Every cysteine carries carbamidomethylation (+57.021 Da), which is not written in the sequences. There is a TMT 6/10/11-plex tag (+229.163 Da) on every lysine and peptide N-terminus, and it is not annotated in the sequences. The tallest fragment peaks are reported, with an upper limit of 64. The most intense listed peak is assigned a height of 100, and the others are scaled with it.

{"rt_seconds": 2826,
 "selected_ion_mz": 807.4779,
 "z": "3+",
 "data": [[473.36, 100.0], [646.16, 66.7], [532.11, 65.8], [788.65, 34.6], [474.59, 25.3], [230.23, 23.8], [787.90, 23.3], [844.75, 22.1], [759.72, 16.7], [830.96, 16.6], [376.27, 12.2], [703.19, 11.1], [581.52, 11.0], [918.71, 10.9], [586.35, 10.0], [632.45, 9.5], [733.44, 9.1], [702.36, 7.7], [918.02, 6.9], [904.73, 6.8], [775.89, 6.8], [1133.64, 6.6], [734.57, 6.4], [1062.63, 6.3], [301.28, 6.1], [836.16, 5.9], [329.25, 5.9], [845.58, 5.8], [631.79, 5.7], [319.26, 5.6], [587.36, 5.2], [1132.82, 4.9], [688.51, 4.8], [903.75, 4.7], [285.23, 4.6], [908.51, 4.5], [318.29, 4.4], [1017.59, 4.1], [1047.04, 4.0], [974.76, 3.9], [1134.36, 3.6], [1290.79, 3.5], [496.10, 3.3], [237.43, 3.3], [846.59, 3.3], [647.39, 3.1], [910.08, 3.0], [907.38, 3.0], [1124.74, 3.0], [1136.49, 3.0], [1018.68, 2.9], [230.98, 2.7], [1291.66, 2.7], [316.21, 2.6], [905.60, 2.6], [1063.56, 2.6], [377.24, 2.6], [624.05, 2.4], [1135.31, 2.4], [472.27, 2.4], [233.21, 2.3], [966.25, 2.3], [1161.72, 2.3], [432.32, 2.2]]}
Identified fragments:
* 301.28 = a(1)+
* 329.25 = b(1)+
* 376.27 = y(1)+
* 377.24 = y(1)+ 13C
* 473.36 = y(2)+
* 532.11 = b(5)++
* 581.52 = b(6)++
* 586.35 = y(3)+
* 587.36 = y(3)+ 13C
* 646.16 = b(7)++
* 702.36 = b(8)++
* 733.44 = y(4)+
* 759.72 = b(9)++
* 787.90 = y(12)++ or b(10)++
* 844.75 = b(11)++
* 918.02 = b(12)++
* 974.76 = b(13)++
* 1017.59 = y(7)+
* 1018.68 = y(7)+ 13C
* 1062.63 = b(5)+
* 1063.56 = b(5)+ 13C
* 1133.64 = a(6)+
* 1161.72 = b(6)+
* 1290.79 = b(7)+
* 1291.66 = b(7)+ 13C
Best match: VCKTDVEINGLFIPK
Chance of being right: 98%
Theoretical neutral mass: 2419.4117 Da
Precursor mass error: +0.1 ppm
From protein: Cytochrome P450 3A13 (Cyp3a13, Q64464)
Location: 376-390
Taxon: Mus musculus
Stretches of unproven order: C2-D5, G10-L11

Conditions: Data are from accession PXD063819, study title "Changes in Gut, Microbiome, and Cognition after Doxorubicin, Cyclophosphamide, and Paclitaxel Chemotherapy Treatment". The sample material stems from Mus musculus. Mice were treated with chemotherapy (doxorubicin, cyclophosphamide and paclitaxel) to relate intestinal inflammation, gut microbiome changes and cognitive changes. Proteins were quantified in one TMT multiplex combining treated and control samples, split into basic-pH super-fractions. The peptides come from proteins digested with trypsin. The peptides were measured on Orbitrap Eclipse. Fragment m/z values are accurate only to about 0.5.